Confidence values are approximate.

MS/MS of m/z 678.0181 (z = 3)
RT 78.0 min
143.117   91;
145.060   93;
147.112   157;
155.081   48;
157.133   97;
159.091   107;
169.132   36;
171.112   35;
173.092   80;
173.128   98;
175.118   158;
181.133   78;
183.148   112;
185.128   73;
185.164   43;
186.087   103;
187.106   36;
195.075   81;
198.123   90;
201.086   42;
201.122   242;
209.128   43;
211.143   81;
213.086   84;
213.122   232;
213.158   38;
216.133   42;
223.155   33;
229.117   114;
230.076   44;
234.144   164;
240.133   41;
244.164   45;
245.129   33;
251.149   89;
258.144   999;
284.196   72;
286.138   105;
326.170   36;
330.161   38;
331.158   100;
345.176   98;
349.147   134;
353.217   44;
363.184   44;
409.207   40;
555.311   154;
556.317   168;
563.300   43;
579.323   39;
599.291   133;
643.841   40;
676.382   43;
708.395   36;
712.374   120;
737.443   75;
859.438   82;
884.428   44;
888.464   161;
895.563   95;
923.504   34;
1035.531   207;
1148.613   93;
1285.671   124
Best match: (+57.02)-DIANYLHIFPDITVESK [about even]; alternatively D(+57.02)IANYLHIFPDITVESK [less likely]
Measured neutral mass: 2031.032 Da
Labelled peaks under the best match:
147.11,y1
234.14,y2
363.18,y3
563.30,y5
676.38,y6
888.46,y8
1035.53,y9
1148.61,y10
1285.67,y11
286.14,b2
884.43,b7
216.13,y2-H2O
345.18,y3-H2O
173.09,y3-H2O^2+
145.06,a1
258.14,a2
326.17,int PDI
349.15,int ANY

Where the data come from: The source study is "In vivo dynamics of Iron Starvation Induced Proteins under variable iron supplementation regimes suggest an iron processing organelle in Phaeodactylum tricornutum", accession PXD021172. Organism: Phaeodactylum tricornutum. Recorded for this sample: material: cells. The proteins underwent trypsin digestion. MS used: Q Exactive Plus.